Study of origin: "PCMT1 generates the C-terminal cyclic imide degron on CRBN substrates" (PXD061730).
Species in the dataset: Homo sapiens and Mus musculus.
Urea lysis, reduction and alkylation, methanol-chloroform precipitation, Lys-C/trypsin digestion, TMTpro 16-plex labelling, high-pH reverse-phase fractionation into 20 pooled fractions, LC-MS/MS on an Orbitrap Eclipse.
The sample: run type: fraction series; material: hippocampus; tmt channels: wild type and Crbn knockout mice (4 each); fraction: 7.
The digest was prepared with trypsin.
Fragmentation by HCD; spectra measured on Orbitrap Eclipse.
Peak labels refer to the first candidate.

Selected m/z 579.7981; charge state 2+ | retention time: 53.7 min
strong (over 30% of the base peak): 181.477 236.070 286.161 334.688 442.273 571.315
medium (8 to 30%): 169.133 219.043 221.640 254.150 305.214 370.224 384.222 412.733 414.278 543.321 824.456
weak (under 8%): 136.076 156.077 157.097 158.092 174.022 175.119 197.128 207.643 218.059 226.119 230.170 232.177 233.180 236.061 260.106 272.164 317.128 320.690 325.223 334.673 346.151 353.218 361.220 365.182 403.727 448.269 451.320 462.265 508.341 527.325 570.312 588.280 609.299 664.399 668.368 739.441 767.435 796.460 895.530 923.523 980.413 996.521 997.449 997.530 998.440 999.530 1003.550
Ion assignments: 571.32 (b2), 236.07 (y2), 442.27 (b1), 412.73 (b5++), 824.46 (b5), 254.15 (int(PVG)), 414.28 (a1), 169.13 (int(PV-CO)), 384.22 (b4++), 305.21 (cleaved tag), 543.32 (a2), 218.06 (y2-H2O), 767.44 (b4), 668.37 (b3), 739.44 (a4), 197.13 (int(PV)), 895.53 (a6), 353.22 (int(PVGV)), 403.73 (b5-H2O++), 588.28 (y6), 260.11 (int(VC(cam))), 317.13 (y3-H2O), 923.52 (b6), 157.10 (int(VG)), 796.46 (a5), 462.27 (b6++)
Peptide: (tmtpro)-HEPVGVC(cam)G
Confidence in the match: 0.98
Molecular formula: C43[13C]7H80N12[15N]2O15S
Mass error: -0.6 ppm
Intensity explained: 55%
Bond coverage: 6 of 7
Measured neutral mass: 1157.582 Da
Termini: one end was not made by the enzyme
Residues the ladder does not order: C7-G8